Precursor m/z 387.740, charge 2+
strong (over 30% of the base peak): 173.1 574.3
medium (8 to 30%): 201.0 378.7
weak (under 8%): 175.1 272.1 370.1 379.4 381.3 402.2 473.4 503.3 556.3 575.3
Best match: SLATAIAK (90%)
PTMs: none
Elemental formula: C34H63N9O11
Calculated monoisotopic mass: 773.4647 Da
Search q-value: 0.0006
Annotation: 402.2: y4, 503.3: y5, 574.3: y6, 201.0: b2, 272.1: b3, 556.3: y6-H2O, 173.1: a2, 378.7: prec-H2O 2+, 575.3: y6 13C

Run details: Sample from Lathyrus oleraceus. Conditions of this sample: strain: k-3358 (low responsive); material: root; treatment: Rhizobium leguminosarum bv. viciae RCAM 1026 + arbuscular mycorrhizal fungi; time: 4 weeks growth; medium: non-sterile soil. The peptides result from digestion with trypsin. These are CID spectra acquired on LTQ Orbitrap. Fragment masses are of low resolution, good to about 0.5 m/z.